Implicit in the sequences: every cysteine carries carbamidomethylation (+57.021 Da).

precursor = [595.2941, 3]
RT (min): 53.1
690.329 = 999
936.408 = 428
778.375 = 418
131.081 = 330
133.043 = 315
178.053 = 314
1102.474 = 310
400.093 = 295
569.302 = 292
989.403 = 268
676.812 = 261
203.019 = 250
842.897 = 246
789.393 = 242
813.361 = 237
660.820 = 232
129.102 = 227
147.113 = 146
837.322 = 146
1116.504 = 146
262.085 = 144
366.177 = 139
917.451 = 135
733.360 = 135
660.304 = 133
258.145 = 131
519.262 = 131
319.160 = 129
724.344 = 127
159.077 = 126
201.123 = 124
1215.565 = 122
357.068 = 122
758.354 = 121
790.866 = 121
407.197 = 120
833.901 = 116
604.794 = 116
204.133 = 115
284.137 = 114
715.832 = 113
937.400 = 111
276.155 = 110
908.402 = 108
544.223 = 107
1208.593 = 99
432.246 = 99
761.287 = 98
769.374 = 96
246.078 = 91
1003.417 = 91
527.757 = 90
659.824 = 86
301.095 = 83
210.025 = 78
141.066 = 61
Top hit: VECARDEELIHLDGK - 99%
Molecular formula: C74H122N22O27S
Theoretical neutral mass: 1782.8570 Da
Error: +1.9 ppm
Matched intensity: 39%
Bond coverage: 9 of 14
Protein's organism: Homo sapiens
Order not shown by the fragments: C3-E8
Assignments:
ion	m/z
y1-H2O	129.102
immonium C(cam)	133.043
y1	147.113
a2	201.123
y2	204.133
y5-H2O(2+)	276.155
y3	319.160
int(HLD)	366.177
y4	432.246
y5	569.302
b11(2+)	676.812
b12-H2O(2+)	724.344
b12(2+)	733.360
y13-H2O(2+)	769.374
y13(2+)	778.375
b13(2+)	790.866
y14-H2O(2+)	833.901
y14(2+)	842.897
b8	989.403
b9	1102.474
b10	1215.565
Probably mixed in: GTCEQGPHQVPWMEK, charge 3, m/z 595.27; its peaks: b2 159.077, y3 407.197, y5 690.329, y6 789.393, y7 917.451

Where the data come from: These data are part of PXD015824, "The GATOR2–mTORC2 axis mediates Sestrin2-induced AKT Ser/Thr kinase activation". The specimen is from Homo sapiens. Experimental condition: strain: HepG2; material: cell lysate; extract: anti-Flag pull-down; time: 24 h after adenovirus. The sample was digested using trypsin. Mass spectrometer Orbitrap Fusion, fragmentation HCD.